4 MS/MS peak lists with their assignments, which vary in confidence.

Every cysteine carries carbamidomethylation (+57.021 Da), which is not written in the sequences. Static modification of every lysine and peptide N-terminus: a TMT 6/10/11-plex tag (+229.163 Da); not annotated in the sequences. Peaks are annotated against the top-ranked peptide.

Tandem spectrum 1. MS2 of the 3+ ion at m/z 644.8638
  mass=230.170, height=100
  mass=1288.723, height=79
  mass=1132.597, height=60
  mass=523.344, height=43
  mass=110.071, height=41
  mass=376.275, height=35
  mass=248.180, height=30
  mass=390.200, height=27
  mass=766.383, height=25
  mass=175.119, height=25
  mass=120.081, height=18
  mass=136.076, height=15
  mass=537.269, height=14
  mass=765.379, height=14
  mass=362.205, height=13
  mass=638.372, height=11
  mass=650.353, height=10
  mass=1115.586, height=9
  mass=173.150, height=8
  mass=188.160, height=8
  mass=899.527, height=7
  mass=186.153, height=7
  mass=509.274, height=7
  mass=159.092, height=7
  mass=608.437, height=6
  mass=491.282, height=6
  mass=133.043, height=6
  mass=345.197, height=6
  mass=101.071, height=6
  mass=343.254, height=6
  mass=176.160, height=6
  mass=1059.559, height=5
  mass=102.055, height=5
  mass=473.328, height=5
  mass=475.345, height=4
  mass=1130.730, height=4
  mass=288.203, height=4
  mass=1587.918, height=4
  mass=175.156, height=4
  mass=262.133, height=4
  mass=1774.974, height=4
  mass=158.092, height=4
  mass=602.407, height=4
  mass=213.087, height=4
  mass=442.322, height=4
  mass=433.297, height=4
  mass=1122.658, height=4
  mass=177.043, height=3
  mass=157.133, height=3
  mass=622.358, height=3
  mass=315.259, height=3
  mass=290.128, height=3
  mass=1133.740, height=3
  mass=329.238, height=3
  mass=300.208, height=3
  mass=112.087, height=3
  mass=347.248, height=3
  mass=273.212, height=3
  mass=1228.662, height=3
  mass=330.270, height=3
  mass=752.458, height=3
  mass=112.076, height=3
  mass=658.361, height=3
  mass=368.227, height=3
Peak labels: no ion series assigned
Best candidate: no reliable match

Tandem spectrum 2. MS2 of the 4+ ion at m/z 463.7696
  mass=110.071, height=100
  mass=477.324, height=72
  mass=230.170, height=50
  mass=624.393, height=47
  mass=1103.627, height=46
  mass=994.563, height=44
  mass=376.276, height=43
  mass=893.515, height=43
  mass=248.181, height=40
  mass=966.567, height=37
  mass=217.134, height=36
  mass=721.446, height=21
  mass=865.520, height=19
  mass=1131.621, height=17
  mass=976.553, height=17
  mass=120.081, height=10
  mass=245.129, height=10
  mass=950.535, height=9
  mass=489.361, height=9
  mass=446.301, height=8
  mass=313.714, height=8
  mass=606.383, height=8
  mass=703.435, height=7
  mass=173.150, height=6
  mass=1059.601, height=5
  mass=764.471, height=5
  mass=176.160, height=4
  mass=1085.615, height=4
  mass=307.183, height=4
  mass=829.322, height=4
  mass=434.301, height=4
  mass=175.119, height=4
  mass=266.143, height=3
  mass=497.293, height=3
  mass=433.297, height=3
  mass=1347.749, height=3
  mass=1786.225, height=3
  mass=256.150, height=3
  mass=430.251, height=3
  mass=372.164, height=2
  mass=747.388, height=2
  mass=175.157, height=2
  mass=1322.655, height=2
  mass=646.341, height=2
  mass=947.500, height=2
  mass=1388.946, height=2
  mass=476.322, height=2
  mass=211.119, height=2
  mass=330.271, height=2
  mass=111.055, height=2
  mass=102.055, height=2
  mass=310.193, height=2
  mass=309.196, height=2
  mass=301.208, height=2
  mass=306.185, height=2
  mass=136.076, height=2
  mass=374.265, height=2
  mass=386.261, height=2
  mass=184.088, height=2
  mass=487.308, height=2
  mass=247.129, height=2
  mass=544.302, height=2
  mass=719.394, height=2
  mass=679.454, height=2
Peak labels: 120.081 imm(F) | 230.170 tag ion | 376.276 y1 | 477.324 y2 | 606.383 y3-H2O | 624.393 y3 | 703.435 y4-H2O | 721.446 y4 | 1103.627 a7 | 1131.621 b7
Best candidate: RWMDSLLPFTK
ID confidence: 75%

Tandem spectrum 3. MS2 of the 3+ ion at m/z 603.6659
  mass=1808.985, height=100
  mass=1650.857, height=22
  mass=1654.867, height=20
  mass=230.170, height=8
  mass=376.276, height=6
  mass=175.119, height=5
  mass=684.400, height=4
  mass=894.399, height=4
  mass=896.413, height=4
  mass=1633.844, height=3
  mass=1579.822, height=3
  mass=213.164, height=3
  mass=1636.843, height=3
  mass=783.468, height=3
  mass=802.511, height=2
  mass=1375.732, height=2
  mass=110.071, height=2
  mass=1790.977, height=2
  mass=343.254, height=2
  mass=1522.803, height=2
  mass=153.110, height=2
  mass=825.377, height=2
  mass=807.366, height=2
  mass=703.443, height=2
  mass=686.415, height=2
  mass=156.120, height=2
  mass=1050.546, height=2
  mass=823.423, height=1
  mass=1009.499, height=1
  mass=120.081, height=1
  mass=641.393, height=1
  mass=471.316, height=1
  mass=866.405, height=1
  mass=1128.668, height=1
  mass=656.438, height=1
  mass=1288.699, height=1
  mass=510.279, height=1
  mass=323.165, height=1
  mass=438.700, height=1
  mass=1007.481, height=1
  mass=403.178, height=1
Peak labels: no ion series assigned
Best candidate: unknown

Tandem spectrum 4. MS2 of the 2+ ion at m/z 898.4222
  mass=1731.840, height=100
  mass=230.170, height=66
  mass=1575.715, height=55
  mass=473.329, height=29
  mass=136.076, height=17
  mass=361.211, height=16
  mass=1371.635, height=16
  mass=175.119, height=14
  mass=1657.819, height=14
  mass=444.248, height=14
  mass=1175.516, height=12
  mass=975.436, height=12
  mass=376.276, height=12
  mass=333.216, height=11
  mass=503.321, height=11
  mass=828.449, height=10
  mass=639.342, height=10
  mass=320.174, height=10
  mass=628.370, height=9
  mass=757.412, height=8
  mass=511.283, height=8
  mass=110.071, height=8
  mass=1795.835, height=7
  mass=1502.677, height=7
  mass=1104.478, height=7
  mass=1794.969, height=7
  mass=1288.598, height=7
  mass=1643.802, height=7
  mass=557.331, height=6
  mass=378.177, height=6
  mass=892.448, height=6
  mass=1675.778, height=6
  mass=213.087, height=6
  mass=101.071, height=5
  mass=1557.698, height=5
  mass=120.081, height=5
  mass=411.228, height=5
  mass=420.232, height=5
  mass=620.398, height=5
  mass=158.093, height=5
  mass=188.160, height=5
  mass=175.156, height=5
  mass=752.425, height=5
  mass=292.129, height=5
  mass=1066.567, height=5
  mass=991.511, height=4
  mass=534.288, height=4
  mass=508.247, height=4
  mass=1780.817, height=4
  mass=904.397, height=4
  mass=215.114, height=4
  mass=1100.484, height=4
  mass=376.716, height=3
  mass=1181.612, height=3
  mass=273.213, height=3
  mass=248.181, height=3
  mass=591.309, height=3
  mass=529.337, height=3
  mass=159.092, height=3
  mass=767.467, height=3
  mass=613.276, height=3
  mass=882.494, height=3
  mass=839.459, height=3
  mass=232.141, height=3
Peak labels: 101.071 imm(Q) | 136.076 imm(Y) | 158.093 y1-NH3 | 175.119 y1 | 215.114 y2-NH3 | 230.170 tag ion | 232.141 y2 | 333.216 a1 | 361.211 b1 | 378.177 y3-NH3 | 444.248 b2-CH4SO | 508.247 b2 | 557.331 b3-CH4SO | 613.276 y5 | 628.370 b4-CH4SO | 757.412 b5-CH4SO | 828.449 b6-CH4SO | 892.448 b6 | 904.397 y7 | 975.436 y8 | 991.511 b7-CH4SO | 1104.478 y9 | 1175.516 y10 | 1288.598 y11 | 1371.635 y12-CH4SO | 1795.835 parent
Best candidate: MM[+15.9949]IAEAYQSMYGR
ID confidence: 95%
Matched intensity: 42%; Backbone bonds with an ion: 9 of 12; Residues whose order the peaks leave open: Y7-Q8, S9-Y11

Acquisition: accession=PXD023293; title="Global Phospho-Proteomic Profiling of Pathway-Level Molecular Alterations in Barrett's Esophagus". The sample material stems from Homo sapiens. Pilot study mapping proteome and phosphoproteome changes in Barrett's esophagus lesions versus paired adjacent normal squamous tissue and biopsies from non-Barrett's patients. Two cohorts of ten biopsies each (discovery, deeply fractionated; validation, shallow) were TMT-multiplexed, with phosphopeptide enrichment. The protease here was trypsin. The mass spectrometer used for acquisition was Q Exactive HF-X. Processing: isotope clusters collapsed and converted to charge 1; other peaks left as measured.